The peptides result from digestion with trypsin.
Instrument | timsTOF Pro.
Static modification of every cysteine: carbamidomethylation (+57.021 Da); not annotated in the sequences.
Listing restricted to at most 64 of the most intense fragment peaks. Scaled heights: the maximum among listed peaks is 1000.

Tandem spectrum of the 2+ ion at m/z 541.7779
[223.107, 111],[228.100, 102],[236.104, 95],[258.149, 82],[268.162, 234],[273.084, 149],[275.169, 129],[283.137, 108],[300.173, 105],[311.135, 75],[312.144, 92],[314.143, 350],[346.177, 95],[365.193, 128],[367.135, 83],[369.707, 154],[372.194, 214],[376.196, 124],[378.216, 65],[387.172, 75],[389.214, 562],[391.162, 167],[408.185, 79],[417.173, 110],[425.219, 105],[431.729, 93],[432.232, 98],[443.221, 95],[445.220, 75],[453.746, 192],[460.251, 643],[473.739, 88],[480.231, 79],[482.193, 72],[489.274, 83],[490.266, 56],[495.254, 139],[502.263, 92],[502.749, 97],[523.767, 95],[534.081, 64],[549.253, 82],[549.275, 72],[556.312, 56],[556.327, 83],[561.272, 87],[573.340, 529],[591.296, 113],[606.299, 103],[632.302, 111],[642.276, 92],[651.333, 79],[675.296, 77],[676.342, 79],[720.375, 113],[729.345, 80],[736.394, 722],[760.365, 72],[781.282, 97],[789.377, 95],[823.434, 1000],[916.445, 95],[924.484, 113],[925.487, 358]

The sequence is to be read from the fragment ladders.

The precursor ion (m/z 541.7779, charge 2+) has a neutral mass of 1081.541 Da.

y series | from C-terminus | start H2O + H+ (19.018):
y2 275.169: +256.151 = tentatively K + Q, order unknown
y3 389.214: +114.045 = N
y4 460.251: +71.037 = A
y5 573.340: +113.089 = L/I
y6 736.394: +163.054 = Y
y7 823.434: +87.040 = S
y8 924.484: +101.050 = T
Going from the last y ion to the whole peptide (MH+): 158.06 = tentatively A + S, or G + T, order unknown

These steps get as far as [gap 158.06]TSYLAN[gap 256.151], leaving the gaps open. L stands for leucine or isoleucine, which have the same mass.

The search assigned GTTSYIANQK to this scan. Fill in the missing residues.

GT weighs 158.069, for the gap of 158.06.
QK weighs 256.154, for the gap of 256.151.
The whole peptide comes to 1081.540 Da, against 1081.541 measured.

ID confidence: 0.99
Matched peaks:
258.15  y2-NH3
275.17  y2
314.14  int. ANQ
372.19  y3-NH3
389.21  y3
443.22  y4-NH3
453.75  y8-H2O²⁺
460.25  y4
556.31  y5-NH3
573.34  y5
676.34  b7-H2O
736.39  y6
823.43  y7
924.48  y8